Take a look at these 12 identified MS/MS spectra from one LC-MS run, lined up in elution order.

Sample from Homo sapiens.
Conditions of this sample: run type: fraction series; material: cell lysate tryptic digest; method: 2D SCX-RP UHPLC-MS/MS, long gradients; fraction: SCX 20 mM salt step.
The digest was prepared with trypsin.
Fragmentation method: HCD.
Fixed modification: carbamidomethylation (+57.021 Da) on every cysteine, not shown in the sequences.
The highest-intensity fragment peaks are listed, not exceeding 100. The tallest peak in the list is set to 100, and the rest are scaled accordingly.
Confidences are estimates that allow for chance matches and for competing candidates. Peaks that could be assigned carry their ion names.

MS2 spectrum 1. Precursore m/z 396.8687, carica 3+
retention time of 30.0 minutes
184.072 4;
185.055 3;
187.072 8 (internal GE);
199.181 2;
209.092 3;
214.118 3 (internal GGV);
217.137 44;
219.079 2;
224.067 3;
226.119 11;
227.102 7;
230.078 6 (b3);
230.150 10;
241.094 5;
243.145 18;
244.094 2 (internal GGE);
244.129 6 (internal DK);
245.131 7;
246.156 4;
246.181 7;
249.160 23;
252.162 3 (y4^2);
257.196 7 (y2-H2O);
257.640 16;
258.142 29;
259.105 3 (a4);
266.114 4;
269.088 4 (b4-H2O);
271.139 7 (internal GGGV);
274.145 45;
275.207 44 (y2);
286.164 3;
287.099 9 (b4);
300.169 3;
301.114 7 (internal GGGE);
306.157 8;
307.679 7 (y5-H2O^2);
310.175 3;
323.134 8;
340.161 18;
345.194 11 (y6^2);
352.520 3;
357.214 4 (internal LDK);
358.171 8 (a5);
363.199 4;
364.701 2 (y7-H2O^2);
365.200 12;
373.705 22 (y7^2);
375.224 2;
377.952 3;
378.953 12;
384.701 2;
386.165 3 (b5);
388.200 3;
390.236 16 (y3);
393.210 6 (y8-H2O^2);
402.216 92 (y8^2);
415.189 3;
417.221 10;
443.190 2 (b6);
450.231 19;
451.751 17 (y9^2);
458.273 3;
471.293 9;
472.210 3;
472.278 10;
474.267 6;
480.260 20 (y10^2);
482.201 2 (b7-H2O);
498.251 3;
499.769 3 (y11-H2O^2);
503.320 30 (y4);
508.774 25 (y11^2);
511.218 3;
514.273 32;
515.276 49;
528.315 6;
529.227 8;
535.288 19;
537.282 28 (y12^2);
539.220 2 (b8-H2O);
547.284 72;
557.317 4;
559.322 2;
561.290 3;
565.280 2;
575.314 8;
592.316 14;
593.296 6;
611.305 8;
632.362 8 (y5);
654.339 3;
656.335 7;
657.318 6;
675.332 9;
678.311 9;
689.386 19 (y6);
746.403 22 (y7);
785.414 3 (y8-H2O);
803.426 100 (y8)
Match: N[Deamidated]GGGVGGGELDKK, probability 0.99

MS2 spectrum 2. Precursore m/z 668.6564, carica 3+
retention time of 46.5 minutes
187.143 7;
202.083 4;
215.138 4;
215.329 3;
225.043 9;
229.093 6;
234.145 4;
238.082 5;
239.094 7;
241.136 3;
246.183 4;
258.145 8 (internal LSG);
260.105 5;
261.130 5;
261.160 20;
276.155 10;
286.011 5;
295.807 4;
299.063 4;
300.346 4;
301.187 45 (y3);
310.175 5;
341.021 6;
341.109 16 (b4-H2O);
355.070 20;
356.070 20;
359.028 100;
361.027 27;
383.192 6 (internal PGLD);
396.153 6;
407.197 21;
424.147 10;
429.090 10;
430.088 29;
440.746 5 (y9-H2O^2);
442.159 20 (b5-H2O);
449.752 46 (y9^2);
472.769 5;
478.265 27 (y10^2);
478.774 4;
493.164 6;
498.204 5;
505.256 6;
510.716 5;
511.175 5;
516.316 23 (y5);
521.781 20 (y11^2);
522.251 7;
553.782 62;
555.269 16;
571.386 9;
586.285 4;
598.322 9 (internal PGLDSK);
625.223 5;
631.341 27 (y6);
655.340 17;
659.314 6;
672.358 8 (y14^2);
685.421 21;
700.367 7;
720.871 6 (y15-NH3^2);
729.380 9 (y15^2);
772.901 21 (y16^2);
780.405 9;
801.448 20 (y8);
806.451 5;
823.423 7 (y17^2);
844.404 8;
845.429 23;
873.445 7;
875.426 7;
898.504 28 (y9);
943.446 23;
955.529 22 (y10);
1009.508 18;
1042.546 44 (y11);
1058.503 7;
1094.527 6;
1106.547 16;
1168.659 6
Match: EGN[Deamidated]GTSNSTLSGPGLDSKPGK, probability 0.99

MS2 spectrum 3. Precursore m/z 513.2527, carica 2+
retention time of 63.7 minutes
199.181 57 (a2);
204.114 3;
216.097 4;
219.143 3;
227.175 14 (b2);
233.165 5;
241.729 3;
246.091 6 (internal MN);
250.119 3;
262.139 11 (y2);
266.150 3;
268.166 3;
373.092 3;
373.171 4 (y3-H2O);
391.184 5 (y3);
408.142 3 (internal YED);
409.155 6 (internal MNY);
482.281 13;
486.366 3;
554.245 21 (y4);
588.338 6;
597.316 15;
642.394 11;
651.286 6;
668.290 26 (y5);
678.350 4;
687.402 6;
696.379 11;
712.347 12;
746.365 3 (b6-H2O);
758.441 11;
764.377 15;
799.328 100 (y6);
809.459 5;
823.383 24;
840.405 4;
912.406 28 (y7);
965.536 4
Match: LLMNYEDK, probability 0.99

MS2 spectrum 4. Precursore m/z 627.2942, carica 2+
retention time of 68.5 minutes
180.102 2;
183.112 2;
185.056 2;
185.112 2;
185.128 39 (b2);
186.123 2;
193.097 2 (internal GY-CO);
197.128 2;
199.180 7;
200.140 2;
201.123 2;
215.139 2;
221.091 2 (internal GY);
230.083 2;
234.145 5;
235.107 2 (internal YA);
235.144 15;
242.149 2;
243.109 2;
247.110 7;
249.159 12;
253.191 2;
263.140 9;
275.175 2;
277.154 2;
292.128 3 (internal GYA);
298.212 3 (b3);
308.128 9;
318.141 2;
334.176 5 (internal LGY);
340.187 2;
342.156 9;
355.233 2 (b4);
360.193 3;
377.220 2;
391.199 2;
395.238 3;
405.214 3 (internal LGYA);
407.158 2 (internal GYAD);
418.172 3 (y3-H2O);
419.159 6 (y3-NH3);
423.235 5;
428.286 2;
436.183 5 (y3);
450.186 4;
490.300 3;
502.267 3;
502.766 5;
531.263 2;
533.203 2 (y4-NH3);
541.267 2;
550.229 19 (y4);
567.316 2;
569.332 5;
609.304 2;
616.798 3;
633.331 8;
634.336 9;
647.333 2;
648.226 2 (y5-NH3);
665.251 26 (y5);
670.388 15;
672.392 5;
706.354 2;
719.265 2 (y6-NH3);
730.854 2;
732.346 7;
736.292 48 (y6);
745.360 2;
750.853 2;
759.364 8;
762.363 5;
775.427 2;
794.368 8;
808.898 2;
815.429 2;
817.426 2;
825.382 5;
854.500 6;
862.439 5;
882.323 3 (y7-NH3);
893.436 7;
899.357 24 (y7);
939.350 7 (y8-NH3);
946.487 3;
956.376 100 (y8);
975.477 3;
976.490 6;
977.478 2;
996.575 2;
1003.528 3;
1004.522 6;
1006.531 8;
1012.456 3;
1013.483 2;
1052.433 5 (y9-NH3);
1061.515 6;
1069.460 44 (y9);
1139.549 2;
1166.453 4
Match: ALLGYADNQ[Deamidated]CK, probability 0.95

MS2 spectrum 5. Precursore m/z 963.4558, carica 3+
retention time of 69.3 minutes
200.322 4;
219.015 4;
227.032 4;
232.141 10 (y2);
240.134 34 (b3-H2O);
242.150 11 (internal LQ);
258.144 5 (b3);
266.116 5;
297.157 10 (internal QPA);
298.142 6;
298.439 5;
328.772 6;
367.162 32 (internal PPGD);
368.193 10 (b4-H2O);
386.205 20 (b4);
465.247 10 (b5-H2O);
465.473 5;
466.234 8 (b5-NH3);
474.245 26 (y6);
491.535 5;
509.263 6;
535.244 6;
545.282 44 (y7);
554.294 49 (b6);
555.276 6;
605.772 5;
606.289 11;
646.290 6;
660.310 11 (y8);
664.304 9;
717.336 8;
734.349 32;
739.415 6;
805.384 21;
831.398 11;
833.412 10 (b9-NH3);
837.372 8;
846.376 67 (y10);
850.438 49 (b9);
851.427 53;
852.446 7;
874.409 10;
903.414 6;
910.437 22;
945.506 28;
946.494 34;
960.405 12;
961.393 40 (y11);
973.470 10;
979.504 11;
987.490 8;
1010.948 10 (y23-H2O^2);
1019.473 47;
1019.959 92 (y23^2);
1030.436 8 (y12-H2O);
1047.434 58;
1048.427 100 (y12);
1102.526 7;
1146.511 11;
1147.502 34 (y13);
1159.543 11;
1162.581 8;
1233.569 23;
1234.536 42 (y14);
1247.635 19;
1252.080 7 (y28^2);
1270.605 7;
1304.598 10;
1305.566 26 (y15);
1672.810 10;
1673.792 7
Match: GSLQPAPAQPPGDPAAQASVSN[Deamidated]GEDAGGGAGR, probability 0.90

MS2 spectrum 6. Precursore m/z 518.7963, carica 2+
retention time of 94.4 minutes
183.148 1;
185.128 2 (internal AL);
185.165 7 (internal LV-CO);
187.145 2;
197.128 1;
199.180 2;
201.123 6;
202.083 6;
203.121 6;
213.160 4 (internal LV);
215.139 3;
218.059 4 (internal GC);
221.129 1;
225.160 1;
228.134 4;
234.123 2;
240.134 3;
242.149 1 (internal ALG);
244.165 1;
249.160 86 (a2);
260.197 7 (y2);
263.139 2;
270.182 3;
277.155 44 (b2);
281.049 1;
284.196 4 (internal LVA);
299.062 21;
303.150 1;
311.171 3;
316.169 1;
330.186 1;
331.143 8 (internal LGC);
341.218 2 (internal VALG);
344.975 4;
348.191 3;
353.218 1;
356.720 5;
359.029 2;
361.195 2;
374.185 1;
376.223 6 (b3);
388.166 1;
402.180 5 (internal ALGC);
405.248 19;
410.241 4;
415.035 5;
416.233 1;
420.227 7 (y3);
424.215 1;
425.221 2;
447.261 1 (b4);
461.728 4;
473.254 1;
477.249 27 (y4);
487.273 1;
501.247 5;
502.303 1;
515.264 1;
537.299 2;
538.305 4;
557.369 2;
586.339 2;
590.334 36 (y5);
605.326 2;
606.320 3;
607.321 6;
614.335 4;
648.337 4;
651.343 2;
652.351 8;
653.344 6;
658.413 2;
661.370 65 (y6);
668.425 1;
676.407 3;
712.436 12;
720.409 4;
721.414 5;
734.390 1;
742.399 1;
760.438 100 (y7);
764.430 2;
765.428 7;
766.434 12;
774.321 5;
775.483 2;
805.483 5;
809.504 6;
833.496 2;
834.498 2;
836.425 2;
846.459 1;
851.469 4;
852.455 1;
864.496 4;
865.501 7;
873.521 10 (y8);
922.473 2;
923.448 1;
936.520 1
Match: YLVALGCIK, probability 0.99

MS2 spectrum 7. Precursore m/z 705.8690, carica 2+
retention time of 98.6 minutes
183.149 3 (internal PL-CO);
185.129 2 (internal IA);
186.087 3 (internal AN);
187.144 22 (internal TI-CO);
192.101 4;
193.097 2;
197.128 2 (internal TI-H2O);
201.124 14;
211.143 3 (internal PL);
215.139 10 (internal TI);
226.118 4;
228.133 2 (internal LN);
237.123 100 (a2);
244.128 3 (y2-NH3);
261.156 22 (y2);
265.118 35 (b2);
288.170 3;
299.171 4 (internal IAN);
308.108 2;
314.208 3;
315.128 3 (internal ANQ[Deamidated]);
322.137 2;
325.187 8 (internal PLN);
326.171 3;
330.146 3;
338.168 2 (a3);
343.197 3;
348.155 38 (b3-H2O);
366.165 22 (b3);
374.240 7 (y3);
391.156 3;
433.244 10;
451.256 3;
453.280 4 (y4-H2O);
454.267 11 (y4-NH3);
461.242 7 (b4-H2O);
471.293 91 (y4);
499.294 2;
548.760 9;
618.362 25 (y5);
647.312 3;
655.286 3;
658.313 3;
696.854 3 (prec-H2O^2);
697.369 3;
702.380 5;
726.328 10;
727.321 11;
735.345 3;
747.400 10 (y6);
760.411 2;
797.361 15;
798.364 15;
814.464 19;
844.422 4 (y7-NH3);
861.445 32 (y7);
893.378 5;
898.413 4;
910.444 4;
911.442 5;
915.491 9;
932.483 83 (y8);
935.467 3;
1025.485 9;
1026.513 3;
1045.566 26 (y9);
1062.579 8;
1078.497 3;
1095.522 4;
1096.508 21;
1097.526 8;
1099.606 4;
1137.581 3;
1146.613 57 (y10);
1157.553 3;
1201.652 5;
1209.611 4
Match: TYTIANQ[Deamidated]FPLNK, probability 0.95

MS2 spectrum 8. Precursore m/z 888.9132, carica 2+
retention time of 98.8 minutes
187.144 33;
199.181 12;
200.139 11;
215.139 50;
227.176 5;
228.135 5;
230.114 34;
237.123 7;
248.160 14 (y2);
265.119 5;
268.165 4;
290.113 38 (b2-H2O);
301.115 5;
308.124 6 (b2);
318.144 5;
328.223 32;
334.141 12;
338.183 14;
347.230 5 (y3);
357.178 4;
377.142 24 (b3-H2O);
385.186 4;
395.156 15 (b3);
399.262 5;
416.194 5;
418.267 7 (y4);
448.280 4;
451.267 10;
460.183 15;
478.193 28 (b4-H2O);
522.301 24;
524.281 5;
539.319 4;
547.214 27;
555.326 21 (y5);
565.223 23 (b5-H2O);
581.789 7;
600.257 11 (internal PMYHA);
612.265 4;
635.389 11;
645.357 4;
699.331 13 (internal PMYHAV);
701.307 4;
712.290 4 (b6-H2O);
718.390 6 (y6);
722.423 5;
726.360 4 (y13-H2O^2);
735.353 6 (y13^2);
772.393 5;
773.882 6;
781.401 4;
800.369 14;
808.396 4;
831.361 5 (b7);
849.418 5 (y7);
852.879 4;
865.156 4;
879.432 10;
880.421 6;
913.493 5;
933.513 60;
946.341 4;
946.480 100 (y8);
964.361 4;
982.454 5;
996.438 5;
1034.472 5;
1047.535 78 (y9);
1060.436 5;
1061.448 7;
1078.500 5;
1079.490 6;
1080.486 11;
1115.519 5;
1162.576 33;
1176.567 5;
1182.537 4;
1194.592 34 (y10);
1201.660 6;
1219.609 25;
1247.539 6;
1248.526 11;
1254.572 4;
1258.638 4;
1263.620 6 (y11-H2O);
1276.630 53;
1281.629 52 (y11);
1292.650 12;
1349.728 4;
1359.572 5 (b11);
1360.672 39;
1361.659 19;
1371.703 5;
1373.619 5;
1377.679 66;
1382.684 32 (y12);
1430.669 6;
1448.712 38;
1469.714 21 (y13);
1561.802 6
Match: [Carbamyl]-TYSTSFTPMYHAVTK, probability 0.99

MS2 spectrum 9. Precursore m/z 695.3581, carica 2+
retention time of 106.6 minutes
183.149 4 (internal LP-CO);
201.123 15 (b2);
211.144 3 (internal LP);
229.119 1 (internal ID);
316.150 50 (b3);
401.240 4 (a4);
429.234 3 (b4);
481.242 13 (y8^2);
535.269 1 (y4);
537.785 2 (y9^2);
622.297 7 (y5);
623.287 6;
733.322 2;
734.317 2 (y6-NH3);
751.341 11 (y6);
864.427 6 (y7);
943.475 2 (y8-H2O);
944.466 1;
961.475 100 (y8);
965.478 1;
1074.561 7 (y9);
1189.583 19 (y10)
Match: SIDLPIQ[Deamidated]SSLCR, probability 0.99

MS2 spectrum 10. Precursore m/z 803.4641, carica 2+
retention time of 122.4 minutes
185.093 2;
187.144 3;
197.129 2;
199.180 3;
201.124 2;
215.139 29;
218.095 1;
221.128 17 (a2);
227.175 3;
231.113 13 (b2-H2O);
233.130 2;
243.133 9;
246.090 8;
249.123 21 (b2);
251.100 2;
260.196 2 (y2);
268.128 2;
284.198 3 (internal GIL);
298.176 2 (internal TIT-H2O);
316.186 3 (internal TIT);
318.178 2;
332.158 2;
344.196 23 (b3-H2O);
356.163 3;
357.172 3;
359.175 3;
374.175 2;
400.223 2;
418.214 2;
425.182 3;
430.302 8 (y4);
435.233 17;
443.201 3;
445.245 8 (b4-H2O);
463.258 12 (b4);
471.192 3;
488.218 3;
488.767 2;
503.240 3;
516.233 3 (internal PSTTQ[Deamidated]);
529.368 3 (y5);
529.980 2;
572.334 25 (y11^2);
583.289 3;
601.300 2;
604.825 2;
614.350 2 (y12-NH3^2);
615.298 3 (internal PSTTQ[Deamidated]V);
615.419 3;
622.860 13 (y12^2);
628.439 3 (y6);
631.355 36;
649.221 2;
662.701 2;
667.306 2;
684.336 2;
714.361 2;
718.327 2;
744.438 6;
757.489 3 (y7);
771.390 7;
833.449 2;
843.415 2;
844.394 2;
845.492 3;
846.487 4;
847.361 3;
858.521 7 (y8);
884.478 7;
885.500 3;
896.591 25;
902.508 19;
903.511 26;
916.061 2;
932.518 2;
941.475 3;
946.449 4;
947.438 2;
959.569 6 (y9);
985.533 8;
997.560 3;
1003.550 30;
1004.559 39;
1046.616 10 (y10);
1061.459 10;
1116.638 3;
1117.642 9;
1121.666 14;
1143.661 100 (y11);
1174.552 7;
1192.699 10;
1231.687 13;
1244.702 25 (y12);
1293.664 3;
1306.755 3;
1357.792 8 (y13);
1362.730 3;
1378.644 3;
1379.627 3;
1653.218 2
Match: FTITPSTTQ[Deamidated]VVGILK, probability 0.99

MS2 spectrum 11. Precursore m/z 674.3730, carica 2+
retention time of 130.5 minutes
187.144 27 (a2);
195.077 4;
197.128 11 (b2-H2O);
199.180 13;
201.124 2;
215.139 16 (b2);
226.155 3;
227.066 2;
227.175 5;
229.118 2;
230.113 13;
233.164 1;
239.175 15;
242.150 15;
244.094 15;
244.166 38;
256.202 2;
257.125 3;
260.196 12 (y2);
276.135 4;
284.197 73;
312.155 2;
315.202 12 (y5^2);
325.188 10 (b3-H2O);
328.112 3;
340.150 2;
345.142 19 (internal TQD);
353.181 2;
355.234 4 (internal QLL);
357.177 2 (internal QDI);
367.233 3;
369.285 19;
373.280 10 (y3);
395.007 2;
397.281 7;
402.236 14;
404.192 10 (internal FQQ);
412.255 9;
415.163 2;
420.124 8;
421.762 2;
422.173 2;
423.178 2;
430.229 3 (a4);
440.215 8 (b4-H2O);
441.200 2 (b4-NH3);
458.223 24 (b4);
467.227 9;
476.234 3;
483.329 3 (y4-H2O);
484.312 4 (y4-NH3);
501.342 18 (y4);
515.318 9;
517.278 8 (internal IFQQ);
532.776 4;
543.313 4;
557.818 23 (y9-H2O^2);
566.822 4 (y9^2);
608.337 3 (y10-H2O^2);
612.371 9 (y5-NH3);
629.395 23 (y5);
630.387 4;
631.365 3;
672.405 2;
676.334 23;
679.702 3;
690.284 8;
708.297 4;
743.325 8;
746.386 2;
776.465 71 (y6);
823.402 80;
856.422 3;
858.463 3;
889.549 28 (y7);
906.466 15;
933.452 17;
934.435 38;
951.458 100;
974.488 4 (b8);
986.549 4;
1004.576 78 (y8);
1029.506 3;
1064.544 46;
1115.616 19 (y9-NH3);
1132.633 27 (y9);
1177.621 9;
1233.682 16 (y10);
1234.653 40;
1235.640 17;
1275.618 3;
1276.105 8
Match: ITQDIFQQLLK as its M+1 isotope, probability 0.90

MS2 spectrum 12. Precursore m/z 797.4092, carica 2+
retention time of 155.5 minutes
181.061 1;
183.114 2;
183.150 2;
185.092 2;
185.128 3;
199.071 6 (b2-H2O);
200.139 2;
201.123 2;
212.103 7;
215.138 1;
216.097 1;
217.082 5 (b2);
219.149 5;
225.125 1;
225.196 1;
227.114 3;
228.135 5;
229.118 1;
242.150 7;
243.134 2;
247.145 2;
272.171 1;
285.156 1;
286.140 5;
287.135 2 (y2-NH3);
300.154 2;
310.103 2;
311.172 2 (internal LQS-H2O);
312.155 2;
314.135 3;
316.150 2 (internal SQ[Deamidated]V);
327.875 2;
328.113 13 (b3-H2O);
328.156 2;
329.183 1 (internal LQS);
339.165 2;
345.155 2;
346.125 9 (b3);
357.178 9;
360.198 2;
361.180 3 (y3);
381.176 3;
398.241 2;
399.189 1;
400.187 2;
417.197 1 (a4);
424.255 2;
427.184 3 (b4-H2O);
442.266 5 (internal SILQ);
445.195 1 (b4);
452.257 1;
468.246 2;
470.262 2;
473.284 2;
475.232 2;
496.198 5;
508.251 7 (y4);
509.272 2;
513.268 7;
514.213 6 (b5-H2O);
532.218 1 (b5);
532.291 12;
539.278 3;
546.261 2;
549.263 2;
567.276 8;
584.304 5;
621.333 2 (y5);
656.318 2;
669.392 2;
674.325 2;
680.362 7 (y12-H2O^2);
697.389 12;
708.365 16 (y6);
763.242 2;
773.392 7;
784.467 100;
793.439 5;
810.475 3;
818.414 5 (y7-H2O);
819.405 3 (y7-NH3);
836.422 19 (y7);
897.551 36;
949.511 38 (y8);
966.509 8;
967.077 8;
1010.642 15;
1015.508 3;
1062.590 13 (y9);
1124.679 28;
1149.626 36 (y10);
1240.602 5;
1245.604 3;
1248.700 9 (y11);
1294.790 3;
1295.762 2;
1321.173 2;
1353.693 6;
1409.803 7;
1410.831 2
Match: ESQ[Deamidated]VSILQSLFGER, probability 0.99